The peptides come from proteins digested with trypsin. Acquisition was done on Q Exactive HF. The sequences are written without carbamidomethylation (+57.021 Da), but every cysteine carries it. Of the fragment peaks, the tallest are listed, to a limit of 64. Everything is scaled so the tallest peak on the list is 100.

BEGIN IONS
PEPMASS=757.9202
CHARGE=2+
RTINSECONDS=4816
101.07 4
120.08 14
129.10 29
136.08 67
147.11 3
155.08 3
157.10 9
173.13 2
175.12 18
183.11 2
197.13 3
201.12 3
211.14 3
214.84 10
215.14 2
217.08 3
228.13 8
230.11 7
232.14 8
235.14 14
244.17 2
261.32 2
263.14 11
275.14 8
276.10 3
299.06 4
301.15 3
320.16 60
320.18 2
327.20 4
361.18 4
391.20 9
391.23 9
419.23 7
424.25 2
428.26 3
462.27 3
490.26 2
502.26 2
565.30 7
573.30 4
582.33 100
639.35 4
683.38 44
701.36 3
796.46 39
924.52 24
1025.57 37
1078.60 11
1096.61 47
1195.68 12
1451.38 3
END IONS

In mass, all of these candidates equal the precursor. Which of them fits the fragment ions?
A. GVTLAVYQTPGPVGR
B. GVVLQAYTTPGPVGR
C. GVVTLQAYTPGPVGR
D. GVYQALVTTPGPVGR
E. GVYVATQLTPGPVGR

Option E, GVYVATQLTPGPVGR.

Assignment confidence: 0.99
Peaks accounted for:
Imm-Q	101.07
a2	129.10
Imm-Y	136.08
PG internal	155.08
b2	157.10
y1	175.12
PV internal	197.13
LT internal	215.14
TQ internal	230.11
y2	232.14
VY-CO internal	235.14
VY internal	263.14
ATQ internal	301.15
b3	320.16
a4	391.23
b4	419.23
y4	428.26
a5	462.27
b5	490.26
y6-NH3	565.30
b6-H2O	573.30
y6	582.33
y7	683.38
b7-H2O	701.36
y8	796.46
y9	924.52
y10	1025.57
y11-H2O	1078.60
y11	1096.61
y12	1195.68